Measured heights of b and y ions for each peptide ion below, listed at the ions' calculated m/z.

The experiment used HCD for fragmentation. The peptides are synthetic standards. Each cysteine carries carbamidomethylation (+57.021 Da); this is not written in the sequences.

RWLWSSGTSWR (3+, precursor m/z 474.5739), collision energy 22
• 175.1190 : 8 "y(1)"
• 275.1426 : 4 "y(4)++"
• 321.6792 : 44 "b(4)++"
• 343.1877 : 9 "b(2)"
• 347.1694 : 7 "y(6)++"
• 365.1952 : 7 "b(5)++"
• 390.6854 : 14 "y(7)++"
• 448.2303 : 40 "y(3)"
• 456.2718 : 100 "b(3)"
• 549.2780 : 27 "y(4)"
• 606.2994 : 79 "y(5)"
• 642.3511 : 55 "b(4)"
• 693.3315 : 47 "y(6)"
• 729.3831 : 34 "b(5)"
• 780.3635 : 30 "y(7)"
• 816.4152 : 9 "b(6)"
• 873.4366 : 3 "b(7)"

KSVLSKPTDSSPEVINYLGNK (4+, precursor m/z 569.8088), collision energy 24
• 147.1128 : 2 "y(1)"
• 215.1428 : 1 "b(6)+++"
• 216.1343 : 1 "b(2)"
• 261.1557 : 2 "y(2)"
• 297.6659 : 2 "y(5)++"
• 315.2027 : 2 "b(3)"
• 318.1772 : 16 "y(3)"
• 354.6874 : 6 "y(6)++"
• 409.8908 : 1 "b(12)+++"
• 411.2294 : 13 "y(7)++"
• 428.2867 : 5 "b(4)"
• 431.2613 : 20 "y(4)"
• 452.9050 : 5 "b(13)+++"
• 460.7636 : 3 "y(8)++"
• 485.9278 : 3 "b(14)+++"
• 515.3188 : 4 "b(5)"
• 522.2902 : 1 "b(10)++"
• 523.6225 : 4 "b(15)+++"
• 561.6368 : 2 "b(16)+++"
• 565.8062 : 20 "b(11)++"
• 573.8113 : 3 "y(10)++"
• 594.3246 : 23 "y(5)"
• 614.3326 : 3 "b(12)++"
• 615.9913 : 3 "b(17)+++"
• 616.9828 : 1 "y(17)+++"
• 643.4138 : 1 "b(6)"
• 660.8433 : 1 "y(12)++"
• 678.8539 : 96 "b(13)++"
• 708.3675 : 62 "y(6)"
• 718.3568 : 1 "y(13)++"
• 728.3881 : 100 "b(14)++"
• 784.9302 : 12 "b(15)++"
• 817.4070 : 1 "y(15)++"
• 821.4516 : 17 "y(7)"
• 841.9516 : 12 "b(16)++"
• 920.5200 : 3 "y(8)"
• 923.4833 : 3 "b(17)++"
• 956.5411 : 1 "b(9)"
• 1049.5626 : 1 "y(9)"
• 1130.6052 : 1 "b(11)"

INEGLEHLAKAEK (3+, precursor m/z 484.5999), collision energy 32
• 147.1128 : 19 "y(1)"
• 228.1343 : 20 "b(2)"
• 276.1554 : 9 "y(2)"
• 347.1925 : 19 "y(3)"
• 357.1768 : 4 "b(3)"
• 398.7374 : 16 "y(7)++"
• 414.1983 : 4 "b(4)"
• 463.2587 : 10 "y(8)++"
• 475.2875 : 11 "y(4)"
• 519.8007 : 8 "y(9)++"
• 546.3246 : 26 "y(5)"
• 548.3115 : 51 "y(10)++"
• 612.8328 : 46 "y(11)++"
• 653.3435 : 7 "b(12)++"
• 659.4086 : 25 "y(6)"
• 669.8542 : 100 "y(12)++"
• 793.3839 : 6 "b(7)"
• 796.4676 : 27 "y(7)"
• 925.5101 : 17 "y(8)"
• 1038.5942 : 5 "y(9)"
• 1095.6157 : 13 "y(10)"

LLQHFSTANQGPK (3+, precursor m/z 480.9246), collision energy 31
• 147.1128 : 65 "y(1)"
• 227.1754 : 27 "b(2)"
• 244.1656 : 54 "y(2)"
• 301.1870 : 36 "y(3)"
• 475.2405 : 10 "y(9)++"
• 492.2929 : 10 "b(4)"
• 543.2885 : 52 "y(5)"
• 543.7700 : 100 "y(10)++"
• 607.7993 : 25 "y(11)++"
• 614.3256 : 60 "y(6)"
• 664.3413 : 85 "y(12)++"
• 715.3734 : 51 "y(7)"
• 802.4053 : 72 "y(8)"
• 949.4738 : 77 "y(9)"
• 1086.5327 : 20 "y(10)"

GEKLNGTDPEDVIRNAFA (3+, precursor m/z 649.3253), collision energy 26
• 187.0713 : 4 "b(2)"
• 237.1234 : 28 "y(2)"
• 315.1663 : 2 "b(3)"
• 395.7321 : 2 "y(7)++"
• 408.1983 : 10 "b(8)++"
• 428.2504 : 6 "b(4)"
• 456.7247 : 3 "b(9)++"
• 521.2460 : 5 "b(10)++"
• 542.2933 : 6 "b(5)"
• 566.2933 : 37 "y(10)++"
• 578.3045 : 16 "y(5)"
• 578.7595 : 6 "b(11)++"
• 623.8068 : 2 "y(11)++"
• 628.2937 : 8 "b(12)++"
• 691.3886 : 29 "y(6)"
• 700.3624 : 6 "b(7)"
• 762.8863 : 13 "b(14)++"
• 790.4570 : 9 "y(7)"
• 815.3893 : 37 "b(8)"
• 816.4048 : 14 "y(15)++"
• 819.9077 : 22 "b(15)++"
• 855.4263 : 100 "b(16)++"
• 905.4839 : 22 "y(8)"
• 928.9605 : 20 "b(17)++"
• 1034.5265 : 4 "y(9)"
• 1041.4847 : 3 "b(10)"
• 1131.5793 : 5 "y(10)"
• 1156.5117 : 6 "b(11)"
• 1255.5801 : 2 "b(12)"

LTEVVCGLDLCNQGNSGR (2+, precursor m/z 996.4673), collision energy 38
• 175.1190 : 37 "y(1)"
• 215.1390 : 49 "b(2)"
• 232.1404 : 12 "y(2)"
• 319.1725 : 16 "y(3)"
• 344.1816 : 59 "b(3)"
• 433.2154 : 10 "y(4)"
• 443.2500 : 39 "b(4)"
• 490.2368 : 44 "y(5)"
• 618.2954 : 21 "y(6)"
• 732.3383 : 34 "y(7)"
• 892.3690 : 50 "y(8)"
• 1005.4531 : 100 "y(9)"
• 1120.4800 : 56 "y(10)"
• 1233.5641 : 15 "y(11)"
• 1290.5856 : 60 "y(12)"
• 1450.6162 : 66 "y(13)"
• 1549.6846 : 33 "y(14)"

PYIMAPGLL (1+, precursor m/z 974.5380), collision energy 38
• 132.1019 : 1 "y(1)"
• 245.1860 : 6 "y(2)"
• 261.1234 : 100 "b(2)"
• 302.2074 : 2 "y(3)"
• 374.2074 : 47 "b(3)"
• 399.2602 : 15 "y(4)"
• 470.2973 : 2 "y(5)"
• 505.2479 : 6 "b(4)"
• 576.2850 : 2 "b(5)"
• 843.4433 : 1 "b(8)"

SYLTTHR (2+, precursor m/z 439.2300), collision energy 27
• 175.1190 : 9 "y(1)"
• 251.1026 : 51 "b(2)"
• 257.6403 : 2 "y(4)++"
• 312.1779 : 5 "y(2)"
• 314.1823 : 24 "y(5)++"
• 364.1867 : 6 "b(3)"
• 395.7140 : 11 "y(6)++"
• 413.2256 : 21 "y(3)"
• 465.2344 : 1 "b(4)"
• 514.2732 : 79 "y(4)"
• 627.3573 : 100 "y(5)"
• 790.4206 : 3 "y(6)"

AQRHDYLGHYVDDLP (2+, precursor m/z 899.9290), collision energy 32
• 116.0706 : 2 "y(1)"
• 539.7625 : 46 "b(9)++"
• 608.2899 : 13 "b(5)"
• 621.2941 : 33 "b(10)++"
• 670.8284 : 14 "b(11)++"
• 728.3419 : 23 "b(12)++"
• 771.3533 : 8 "b(6)"
• 785.8553 : 100 "b(13)++"
• 842.3973 : 18 "b(14)++"
• 884.4373 : 14 "b(7)"
• 941.4588 : 18 "b(8)"
• 1078.5177 : 11 "b(9)"